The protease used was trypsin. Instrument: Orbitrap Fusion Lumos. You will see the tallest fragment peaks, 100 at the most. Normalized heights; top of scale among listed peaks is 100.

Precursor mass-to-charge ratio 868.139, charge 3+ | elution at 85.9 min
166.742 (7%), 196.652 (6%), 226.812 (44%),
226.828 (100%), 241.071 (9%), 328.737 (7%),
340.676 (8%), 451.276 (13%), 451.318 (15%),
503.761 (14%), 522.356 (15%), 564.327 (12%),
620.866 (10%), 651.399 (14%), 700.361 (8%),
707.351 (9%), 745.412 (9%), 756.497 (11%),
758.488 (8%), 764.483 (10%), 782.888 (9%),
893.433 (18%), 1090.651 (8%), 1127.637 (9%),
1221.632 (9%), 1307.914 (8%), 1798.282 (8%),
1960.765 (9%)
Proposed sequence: [TMTpro]-EGDTWLAVADLPEHLQ[Deamidated]AK[TMTpro]
ID confidence: 0.99
Next best: nothing close
Modified residues: a TMTpro tag on the N-terminus, deamidation on Q16 and a TMTpro tag on K18
Formula: C105[13C]14H186N24[15N]4O36
Theoretical neutral mass: 2601.3936 Da
Explained intensity: 31%
Backbone bonds with an ion: 9 of 17
Protein match: Probable cytochrome C-type biogenesis protein (Bd1606, Q6MMM1)
Position in protein: 162-179
Taxon: Bdellovibrio bacteriovorus
Neutral mass: 2601.395 Da
Order taken from the database: E1-T4, L6-D10, P12-E13
Fragment matches: 451.276 -> y5++; 451.318 -> y1; 522.356 -> y2; 564.327 -> y7++; 620.866 -> y8++; 651.399 -> y3; 707.351 -> b4; 764.483 -> y4; 893.433 -> b5; 1127.637 -> y7